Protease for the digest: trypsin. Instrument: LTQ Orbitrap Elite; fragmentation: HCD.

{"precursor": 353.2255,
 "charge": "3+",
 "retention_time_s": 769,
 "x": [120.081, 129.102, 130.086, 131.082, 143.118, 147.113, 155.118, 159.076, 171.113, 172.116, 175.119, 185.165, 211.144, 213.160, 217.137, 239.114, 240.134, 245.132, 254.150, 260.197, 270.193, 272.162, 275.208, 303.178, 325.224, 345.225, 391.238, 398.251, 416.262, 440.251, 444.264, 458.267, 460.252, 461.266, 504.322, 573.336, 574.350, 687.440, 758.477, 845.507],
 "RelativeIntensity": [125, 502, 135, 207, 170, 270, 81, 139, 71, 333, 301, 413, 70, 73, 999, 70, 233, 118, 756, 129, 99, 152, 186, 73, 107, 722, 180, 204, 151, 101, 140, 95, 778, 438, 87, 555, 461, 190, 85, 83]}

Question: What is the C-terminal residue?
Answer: Lysine, symbol K.

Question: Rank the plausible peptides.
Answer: LVSALLGEKK (confidence 99%)

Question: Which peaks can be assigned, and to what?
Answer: y1 at 147.11, y2 at 275.21, y4 at 461.27, y5 at 574.35, y6 at 687.44, y7 at 758.48, y8 at 845.51, b2 at 213.16, y1-H2O at 129.10, y1-NH3 at 130.09, a2 at 185.17, SAL-H2O internal at 254.15, SAL internal at 272.16

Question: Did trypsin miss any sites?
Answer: The missed-cleavage count is 1, with no cut after K9.

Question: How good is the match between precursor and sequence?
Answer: The mass error is +0.4 ppm, as the calculated m/z is 353.2254.

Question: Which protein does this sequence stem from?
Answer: A-kinase anchor protein 4 (Akap4, Q60662), residues 429 to 438 (other genes whose proteins hold it: 1).

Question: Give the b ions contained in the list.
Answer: b2.